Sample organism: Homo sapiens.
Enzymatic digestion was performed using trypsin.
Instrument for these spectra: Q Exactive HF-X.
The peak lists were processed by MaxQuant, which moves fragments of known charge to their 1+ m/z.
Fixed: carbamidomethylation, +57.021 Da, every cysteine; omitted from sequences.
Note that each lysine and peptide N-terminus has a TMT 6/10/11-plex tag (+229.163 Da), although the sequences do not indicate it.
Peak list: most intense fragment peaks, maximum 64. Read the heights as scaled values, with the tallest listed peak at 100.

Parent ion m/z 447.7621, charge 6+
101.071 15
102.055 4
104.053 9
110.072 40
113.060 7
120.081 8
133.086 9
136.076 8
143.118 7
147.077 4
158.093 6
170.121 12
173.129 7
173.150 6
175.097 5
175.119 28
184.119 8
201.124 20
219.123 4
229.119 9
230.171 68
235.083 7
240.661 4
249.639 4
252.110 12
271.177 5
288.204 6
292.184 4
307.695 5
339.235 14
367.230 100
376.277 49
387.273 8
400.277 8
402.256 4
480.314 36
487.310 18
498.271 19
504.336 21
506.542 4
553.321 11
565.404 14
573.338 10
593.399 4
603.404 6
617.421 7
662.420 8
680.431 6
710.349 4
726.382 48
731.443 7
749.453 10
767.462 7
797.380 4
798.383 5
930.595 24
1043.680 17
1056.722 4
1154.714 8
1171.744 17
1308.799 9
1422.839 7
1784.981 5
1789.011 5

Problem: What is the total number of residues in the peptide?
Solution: The peptide has 19 residues.

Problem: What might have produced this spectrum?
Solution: HLISSLQNHNHQLKGEVLR
P(correct): 99%

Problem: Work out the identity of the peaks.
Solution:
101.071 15 immonium Q
102.055 4 immonium E
104.053 9 ?
110.072 40 immonium H
113.060 7 ?
120.081 8 ?
133.086 9 ?
136.076 8 ?
143.118 7 ?
147.077 4 ?
158.093 6 y1-NH3
170.121 12 ?
173.129 7 IS-CO internal
173.150 6 ?
175.097 5 ?
175.119 28 y1
184.119 8 b1^2
201.124 20 IS internal
219.123 4 ?
229.119 9 EV internal
230.171 68 intact tag
235.083 7 ?
240.661 4 b2^2
249.639 4 ?
252.110 12 NH internal
271.177 5 y2-NH3
288.204 6 y2
292.184 4 ?
307.695 5 ?
339.235 14 a1
367.230 100 b1
376.277 49 ?
387.273 8 y3
400.277 8 ?
402.256 4 ?
480.314 36 b2
487.310 18 ?
498.271 19 ?
504.336 21 ?
506.542 4 ?
553.321 11 b8-NH3^2
565.404 14 a3
573.338 10 y5
593.399 4 b3
603.404 6 ?
617.421 7 ?
662.420 8 b4-H2O
680.431 6 b4
710.349 4 ?
726.382 48 ?
731.443 7 ?
749.453 10 b5-H2O
767.462 7 b5
797.380 4 ?
798.383 5 ?
930.595 24 y6
1043.680 17 y7
1056.722 4 ?
1154.714 8 y8-NH3
1171.744 17 y8
1308.799 9 y9
1422.839 7 y10
1784.981 5 y13-NH3
1789.011 5 ?

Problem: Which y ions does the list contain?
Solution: y1, y2, y3, y5, y6, y7, y8, y9 and y10.

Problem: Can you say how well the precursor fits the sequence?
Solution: A theoretical m/z of 447.7621 puts the error at -0.1 ppm.

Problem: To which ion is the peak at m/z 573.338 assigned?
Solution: The ion observed at m/z 573.338 is y5. It represents the last 5 residues (GEVLR), charge 1+.